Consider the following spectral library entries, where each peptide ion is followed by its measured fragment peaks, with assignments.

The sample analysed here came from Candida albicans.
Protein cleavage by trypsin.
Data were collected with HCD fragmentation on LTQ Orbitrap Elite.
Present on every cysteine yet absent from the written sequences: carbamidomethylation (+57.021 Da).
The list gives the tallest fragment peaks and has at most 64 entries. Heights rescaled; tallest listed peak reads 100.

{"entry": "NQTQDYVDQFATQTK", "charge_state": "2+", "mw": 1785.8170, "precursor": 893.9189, "ms2": [[101.072,18,"imm Q"],[110.072,26],[115.051,16],[120.082,22,"imm F"],[129.103,37,"y1-H2O"],[132.078,84],[136.076,41,"imm Y"],[147.114,33,"y1"],[159.093,67],[169.135,26],[175.120,15],[197.130,26],[209.057,22],[221.105,19],[226.084,62,"b2-NH3"],[230.115,26],[242.078,36],[243.110,100,"b2"],[248.116,24],[248.162,24,"y2"],[249.100,35],[266.126,17],[272.173,18],[326.147,22,"b3-H2O"],[327.136,15,"b3-NH3"],[327.166,18],[344.159,22,"b3"],[355.163,24],[363.144,15],[375.226,34],[409.223,21],[421.190,68],[426.249,29],[456.220,14],[474.296,25],[477.271,43,"y4"],[520.258,38],[548.307,35,"y5"],[584.318,23],[621.337,19],[660.377,16],[665.865,21],[666.365,21],[695.378,24,"y6"],[740.410,39],[811.447,61],[823.438,21,"y7"],[888.828,21],[889.158,15],[896.440,24],[924.532,29],[938.462,45,"y8"],[1037.532,28,"y9"],[1105.600,15],[1128.622,53],[1130.614,15],[1200.596,24,"y10"],[1209.186,19],[1227.687,26],[1315.623,28,"y11"],[1330.724,28],[1423.821,23],[1443.677,15,"y12"],[1544.727,23,"y13"]]}
Estimated confidence: very high, 99%

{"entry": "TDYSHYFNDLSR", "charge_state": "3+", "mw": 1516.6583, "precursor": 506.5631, "ms2": [[101.072,10],[102.056,12],[104.054,5],[110.072,67,"imm H"],[120.082,53,"imm F"],[129.067,22],[129.103,22],[130.087,12],[136.077,98,"imm Y"],[145.098,7],[147.114,20],[157.134,6],[158.093,6,"y1-NH3"],[159.092,19],[166.087,22],[171.077,30],[175.120,24,"y1"],[181.098,10],[183.150,9],[183.187,7],[185.166,8],[189.088,23,"a2"],[197.105,7],[197.130,18],[199.182,7],[211.182,9],[213.161,7],[215.140,100],[217.083,16,"b2"],[223.109,17],[225.099,21],[225.124,15],[243.135,92],[245.126,7,"y2-NH3"],[251.104,14],[260.199,9],[261.158,5],[262.153,28,"y2"],[265.156,66],[273.136,8],[294.183,7],[296.198,7],[301.130,7],[324.194,14],[342.206,9],[370.153,8,"YSH-H2O internal"],[375.238,23,"y3"],[388.163,15,"YSH internal"],[436.208,6],[444.248,5],[473.239,12,"y4-NH3"],[488.294,6],[490.265,20,"y4"],[526.255,16,"y8 2+"],[535.277,7],[569.773,6,"y9 2+"],[603.351,10],[604.308,15,"y5"],[674.387,21],[709.328,7],[751.377,33,"y6"],[773.460,14],[914.442,39,"y7"],[1051.503,6,"y8"]]}
Estimated confidence: very high, 99%

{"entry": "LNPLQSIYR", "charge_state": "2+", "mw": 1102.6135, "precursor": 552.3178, "ms2": [[101.072,15,"imm Q"],[102.056,11],[110.072,30],[115.088,13],[120.082,51],[129.103,29],[130.087,19],[136.077,47,"imm Y"],[141.103,7],[143.082,8],[143.119,19],[147.114,20],[157.134,8],[158.093,11,"y1-NH3"],[159.093,8],[171.114,16],[175.120,47,"y1"],[183.114,41,"SI-H2O internal"],[183.150,56,"PL-CO internal"],[185.093,11],[185.129,7],[187.145,8],[192.103,7],[197.130,12],[199.182,7],[200.140,14,"a2"],[201.125,11,"SI internal"],[203.104,6],[211.109,25,"b2-NH3"],[211.145,23,"PL internal"],[215.140,18],[216.099,8,"QS internal"],[221.129,11],[228.136,34,"b2"],[229.119,6],[298.178,9],[310.177,6],[321.158,6,"y2-NH3"],[325.190,6,"b3"],[338.185,16,"y2"],[339.206,11,"PLQ internal"],[438.753,24,"y7 2+"],[451.271,7,"y3"],[486.343,13],[538.302,35,"y4"],[561.304,6],[601.372,12],[616.383,9],[648.348,6,"y5-H2O"],[649.335,11,"y5-NH3"],[666.361,65,"y5"],[675.346,18],[703.415,9],[716.397,16],[762.379,8],[779.446,38,"y6"],[788.439,15],[817.445,28],[859.500,9],[876.499,100,"y7"],[888.494,7],[901.512,7],[987.555,15],[992.527,6]]}
Estimated confidence: very high, 99%

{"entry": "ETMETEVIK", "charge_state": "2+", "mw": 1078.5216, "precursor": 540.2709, "ms2": [[102.056,24,"a1"],[104.054,100,"imm M"],[110.072,23],[120.082,14],[127.051,9],[129.103,56,"y1-H2O"],[130.087,40,"y1-NH3"],[136.077,22],[140.071,45],[144.078,16],[145.098,10],[147.114,63,"y1"],[157.098,16],[158.082,13],[167.082,10],[171.114,9],[172.073,65],[173.093,8],[185.093,33],[187.091,27],[187.109,19],[187.145,10],[203.104,25,"a2"],[205.102,10],[212.104,12],[213.088,28,"b2-H2O"],[213.161,9],[215.104,9],[223.156,9],[226.120,9],[231.099,29,"b2"],[233.097,12],[235.094,23],[250.121,8],[254.115,10],[260.198,34,"y2"],[261.092,18],[263.089,11],[271.142,27],[300.102,8],[310.178,22],[314.172,13],[326.118,12],[328.189,14],[330.168,24,"TEV internal"],[342.133,11,"ETE-H2O internal"],[344.129,13,"b3-H2O"],[359.267,14,"y3"],[360.143,12,"ETE internal"],[389.170,9],[441.201,10],[459.213,13,"ETEV internal"],[488.309,10,"y4"],[542.261,12],[589.360,41,"y5"],[639.339,18],[690.386,13],[700.392,16,"y6-H2O"],[710.376,16],[718.403,43,"y6"],[811.424,42],[821.424,18],[849.444,26,"y7"],[977.499,8]]}
Estimated confidence: very high, 99%

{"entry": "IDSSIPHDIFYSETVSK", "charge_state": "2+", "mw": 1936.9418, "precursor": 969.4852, "ms2": [[101.072,14],[110.072,59,"imm H"],[120.082,23,"imm F"],[129.103,61,"y1-H2O"],[130.087,21,"y1-NH3"],[136.076,49,"imm Y"],[144.081,20],[147.114,40,"y1"],[171.093,15],[175.121,28],[187.145,22],[201.124,32,"a2"],[226.120,18],[228.136,22],[229.120,51,"b2"],[234.147,56,"y2"],[235.121,43,"PH internal"],[247.109,24],[268.166,23],[296.163,46],[298.141,15,"b3-H2O"],[316.152,17,"b3"],[331.198,15],[348.159,38],[350.147,36,"PHD internal"],[367.164,36],[385.174,91,"b4-H2O"],[386.245,28],[403.183,34,"b4"],[409.247,24],[411.227,15],[434.264,15,"y4"],[470.263,16],[488.274,17],[554.283,16,"b10-H2O 2+"],[610.300,17,"PHDIF internal"],[650.339,22,"y6"],[663.323,32,"y11 2+"],[668.316,15],[704.869,26],[711.854,78,"y12 2+"],[755.365,16],[772.420,23],[813.406,22,"y7"],[831.417,20],[855.417,22,"y15 2+"],[902.463,17],[903.455,21],[960.460,27],[971.420,48],[972.531,21],[1059.561,19],[1087.525,23],[1102.583,26],[1103.571,21],[1112.568,15],[1188.583,33,"y10"],[1222.632,20],[1278.658,18],[1372.664,16],[1408.729,33],[1422.699,100,"y12"],[1459.667,15],[1461.711,16]]}
Estimated confidence: very high, 99%